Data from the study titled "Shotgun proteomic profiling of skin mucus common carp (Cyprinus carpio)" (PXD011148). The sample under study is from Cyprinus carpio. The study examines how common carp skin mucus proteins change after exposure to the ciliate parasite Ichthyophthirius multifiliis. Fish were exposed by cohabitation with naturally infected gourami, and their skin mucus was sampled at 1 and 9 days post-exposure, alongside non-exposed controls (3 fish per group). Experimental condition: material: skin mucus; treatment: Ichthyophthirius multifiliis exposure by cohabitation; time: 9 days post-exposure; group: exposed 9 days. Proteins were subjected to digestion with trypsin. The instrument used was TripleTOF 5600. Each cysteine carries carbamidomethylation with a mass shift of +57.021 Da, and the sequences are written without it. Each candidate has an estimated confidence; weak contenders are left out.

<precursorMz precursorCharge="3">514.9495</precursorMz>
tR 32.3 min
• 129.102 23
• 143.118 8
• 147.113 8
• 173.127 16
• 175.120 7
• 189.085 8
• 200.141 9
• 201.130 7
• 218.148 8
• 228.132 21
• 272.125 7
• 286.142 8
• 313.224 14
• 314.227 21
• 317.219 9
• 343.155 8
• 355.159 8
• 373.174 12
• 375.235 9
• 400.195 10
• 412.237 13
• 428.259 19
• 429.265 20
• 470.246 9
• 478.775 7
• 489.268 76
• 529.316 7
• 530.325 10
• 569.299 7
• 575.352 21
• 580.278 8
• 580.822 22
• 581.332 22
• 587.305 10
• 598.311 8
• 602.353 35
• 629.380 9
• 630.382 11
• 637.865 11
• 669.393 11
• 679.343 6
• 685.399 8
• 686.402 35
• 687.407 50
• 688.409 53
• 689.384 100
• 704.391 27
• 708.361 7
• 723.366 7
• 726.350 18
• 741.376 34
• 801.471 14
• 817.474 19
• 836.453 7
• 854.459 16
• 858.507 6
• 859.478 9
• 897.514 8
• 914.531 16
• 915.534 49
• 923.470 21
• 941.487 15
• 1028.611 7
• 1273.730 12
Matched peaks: 147.113 is y1 +K | 218.148 is y2 +A | 317.219 is y3 +V | 489.268 is y5 +GD | 602.353 is y6 +I | 689.384 is y7 +S | 478.775 is y10^2 +PGL | 587.305 is b5 | 741.376 is b7 +PG | 854.459 is b8 +L | 941.487 is b9 +S | 129.102 is y1-H2O | 200.141 is y2-H2O | 569.299 is b5-H2O | 723.366 is b7-H2O | 836.453 is b8-H2O | 272.125 is internal-GDV | 286.142 is internal-IGD | 373.174 is internal-SIGD
Sequence: VKEETPGLSIGDVAK [almost certain, 99%]
Modified residues: none; Formula: C67H115N17O24; Precursor error: -2.2 ppm; Cleavages seen: 8 of 14; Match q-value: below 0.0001; Precursor neutral mass: 1541.827 Da; Residues the ladder does not order: V1-T5, P6-G7, G11-D12